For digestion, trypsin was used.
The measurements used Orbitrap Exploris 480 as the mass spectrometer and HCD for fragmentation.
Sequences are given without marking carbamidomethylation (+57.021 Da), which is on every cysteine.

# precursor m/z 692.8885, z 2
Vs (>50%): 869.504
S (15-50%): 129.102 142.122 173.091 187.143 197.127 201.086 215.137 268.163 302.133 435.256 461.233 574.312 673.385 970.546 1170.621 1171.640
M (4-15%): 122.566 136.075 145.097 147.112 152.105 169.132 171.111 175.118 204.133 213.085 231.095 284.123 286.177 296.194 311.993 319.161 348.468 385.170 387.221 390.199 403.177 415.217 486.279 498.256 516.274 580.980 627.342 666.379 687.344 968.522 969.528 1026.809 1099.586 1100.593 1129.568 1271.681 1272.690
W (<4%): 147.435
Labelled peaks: 147.112 (y1), 204.133 (y2), 319.161 (y3), 390.199 (y4), 461.233 (y5), 574.312 (y6), 673.385 (y7), 869.504 (y9), 435.256 (y9²⁺), 970.546 (y10), 1099.586 (y11), 1170.621 (y12), 1271.681 (y13), 215.137 (b2), 286.177 (b3), 415.217 (b4), 516.274 (b5), 129.102 (y1-H2O), 302.133 (y3-NH3), 627.342 (y13-H2O²⁺), 197.127 (b2-H2O), 268.163 (b3-H2O), 498.256 (b5-H2O), 187.143 (a2), 387.221 (a4), 145.097 (int. TA-CO), 173.091 (int. TA), 201.086 (int. AE), 213.085 (int. ET-H2O), 231.095 (int. ET), 296.194 (int. PVV), 403.177 (int. TAET), 1100.593 (y11+i), 1272.690 (y13+i)
Peptide: ITAETPVVIAADGK (confidence 99%)
Theoretical neutral mass: 1383.7609 Da
Precursor mass error: +1.1 ppm
Explained intensity: 79%
Backbone bonds with an ion: 12 of 13